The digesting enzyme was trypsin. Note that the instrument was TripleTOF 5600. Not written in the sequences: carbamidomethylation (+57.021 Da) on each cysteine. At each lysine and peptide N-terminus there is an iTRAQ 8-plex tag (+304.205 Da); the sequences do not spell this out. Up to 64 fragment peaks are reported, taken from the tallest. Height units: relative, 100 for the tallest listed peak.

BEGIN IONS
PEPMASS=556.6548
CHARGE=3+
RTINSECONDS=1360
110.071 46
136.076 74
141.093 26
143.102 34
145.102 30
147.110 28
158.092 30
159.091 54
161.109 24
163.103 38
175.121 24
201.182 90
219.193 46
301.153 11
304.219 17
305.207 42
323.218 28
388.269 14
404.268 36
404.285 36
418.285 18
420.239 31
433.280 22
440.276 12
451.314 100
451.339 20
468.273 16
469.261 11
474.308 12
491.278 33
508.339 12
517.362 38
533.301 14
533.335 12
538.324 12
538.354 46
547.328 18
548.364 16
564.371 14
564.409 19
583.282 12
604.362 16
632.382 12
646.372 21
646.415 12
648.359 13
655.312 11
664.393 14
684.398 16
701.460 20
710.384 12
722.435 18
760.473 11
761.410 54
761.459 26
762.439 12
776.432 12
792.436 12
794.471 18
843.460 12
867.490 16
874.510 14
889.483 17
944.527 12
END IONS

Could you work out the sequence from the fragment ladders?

The precursor sits at m/z 556.6548 with charge 3+, so the neutral mass is 1666.943 Da.

Take water plus a proton (19.018) as the start and read the y series from the C-terminus:
y1 451.314: +432.296 = K(+304.21)
y2 538.354: +87.040 = S
y? 794.471: +256.117 = maybe Q + Q
The last y ion falls 873.48 short of MH+, which corresponds to an unassigned stretch

b ladder as read from the N-terminus, with a proton (1.007) as the base:
b1 404.285: +403.278 = V with the terminal +304.21
b2 517.362: +113.077 = L/I
b3 646.415: +129.053 = E
b4 761.459: +115.044 = D

Given the precursor mass, the b ion at 761.459 and the y ion at 794.471 break bonds that are 113.03 apart: L/I

Combined: VLEDL<256.117>SK. These steps give only the mass of each gap. L = Leu or Ile.

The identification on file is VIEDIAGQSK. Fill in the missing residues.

256.117: AGQ, 256.117 by calculation
The peptide's calculated mass is 1666.972 Da.

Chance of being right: 0.98
Peak annotations: 404.285 = b1, 451.314 = y1, 517.362 = b2, 538.354 = y2, 646.415 = b3, 761.459 = b4, 776.432 = y5-H2O, 794.471 = y5, 874.510 = b5